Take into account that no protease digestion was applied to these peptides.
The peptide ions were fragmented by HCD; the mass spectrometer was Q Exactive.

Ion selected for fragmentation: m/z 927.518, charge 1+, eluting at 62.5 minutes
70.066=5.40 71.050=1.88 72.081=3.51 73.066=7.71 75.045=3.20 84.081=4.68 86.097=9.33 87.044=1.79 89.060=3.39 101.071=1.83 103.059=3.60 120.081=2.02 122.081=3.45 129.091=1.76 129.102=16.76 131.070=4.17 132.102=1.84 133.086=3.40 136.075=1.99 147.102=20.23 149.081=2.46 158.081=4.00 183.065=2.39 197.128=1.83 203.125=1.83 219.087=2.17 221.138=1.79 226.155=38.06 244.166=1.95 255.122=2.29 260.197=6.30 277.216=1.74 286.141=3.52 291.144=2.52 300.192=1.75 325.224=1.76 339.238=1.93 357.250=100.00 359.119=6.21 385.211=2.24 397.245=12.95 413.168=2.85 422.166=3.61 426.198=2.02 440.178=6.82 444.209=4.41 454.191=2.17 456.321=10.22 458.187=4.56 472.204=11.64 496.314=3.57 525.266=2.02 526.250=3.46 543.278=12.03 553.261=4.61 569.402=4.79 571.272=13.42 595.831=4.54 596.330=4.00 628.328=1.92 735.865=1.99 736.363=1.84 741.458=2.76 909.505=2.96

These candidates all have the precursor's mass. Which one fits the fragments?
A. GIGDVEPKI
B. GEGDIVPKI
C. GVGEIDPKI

Answer: B

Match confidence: 95%
Fragment assignments: 357.250 -> y3, 226.155 -> int PK, 571.272 -> b6, 543.278 -> a6, 472.204 -> b5, 456.321 -> y4, 86.097 -> imm L/I, 260.197 -> y2, 359.119 -> b4, 70.066 -> imm P, 569.402 -> y5, 84.081 -> imm K-NH3, 553.261 -> b6-H2O, 444.209 -> a5, 286.141 -> int GDI, 72.081 -> imm V, 909.505 -> p-H2O, 385.211 -> int GDIV, 454.191 -> b5-H2O, 339.238 -> y3-H2O, 132.102 -> y1, 197.128 -> int VP, 325.224 -> int VPK